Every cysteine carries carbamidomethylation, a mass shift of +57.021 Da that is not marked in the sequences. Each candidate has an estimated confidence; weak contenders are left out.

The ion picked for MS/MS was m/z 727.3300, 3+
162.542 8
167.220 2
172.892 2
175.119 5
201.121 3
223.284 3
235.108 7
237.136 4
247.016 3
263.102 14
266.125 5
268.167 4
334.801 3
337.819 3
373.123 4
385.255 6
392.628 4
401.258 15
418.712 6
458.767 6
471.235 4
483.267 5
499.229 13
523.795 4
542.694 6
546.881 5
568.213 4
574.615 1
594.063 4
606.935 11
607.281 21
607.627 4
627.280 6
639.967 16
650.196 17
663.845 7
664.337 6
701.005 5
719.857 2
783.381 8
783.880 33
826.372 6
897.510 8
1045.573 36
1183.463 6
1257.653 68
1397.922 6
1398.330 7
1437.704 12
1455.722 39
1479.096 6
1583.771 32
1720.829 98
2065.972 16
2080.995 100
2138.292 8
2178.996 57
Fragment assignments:
| m/z | ion |
|---|---|
| 175.119 | y1 |
| 235.108 | a2 |
| 237.136 | internal VH |
| 263.102 | b2 |
| 266.125 | internal HQ |
| 385.255 | y3 |
| 401.258 | y6 2+ |
| 458.767 | y7 2+ |
| 471.235 | a4 |
| 499.229 | b4 |
| 568.213 | b9 2+ |
| 627.280 | b5 |
| 639.967 | y15 3+ |
| 663.845 | y11-H3PO4 2+ |
| 1045.573 | y8 |
| 1257.653 | y10 |
| 1455.722 | y12-H3PO4 |
| 1583.771 | y13-H3PO4 |
| 1720.829 | y14-H3PO4 |
Peptide call: DFVHQES[+79.9663]PDEDFIRPIR
Probability: 0.99
Modifications: phosphorylation on S7; Chemical formula: C93H139N26O33P; Monoisotopic mass: 2178.9735 Da; Precursor error: -2.5 ppm; Intensity explained: 49%; Bond coverage: 9 of 16; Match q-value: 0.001; Protein match: Outer mitochondrial transmembrane helix translocase (LOC113056228, A0A6P6L230); Residues: 317-333; Precursor neutral mass: 2178.968 Da

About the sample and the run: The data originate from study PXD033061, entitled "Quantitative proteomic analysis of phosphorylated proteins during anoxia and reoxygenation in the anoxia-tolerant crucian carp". Species: Carassius carassius. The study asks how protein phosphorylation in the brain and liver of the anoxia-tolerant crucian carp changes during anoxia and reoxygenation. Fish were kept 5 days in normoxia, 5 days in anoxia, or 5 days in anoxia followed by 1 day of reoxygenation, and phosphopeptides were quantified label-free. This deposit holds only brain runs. Sample details: material: brain; extract: phosphopeptides (TiO2 enrichment). Digestion was done with trypsin. The instrument was Q Exactive.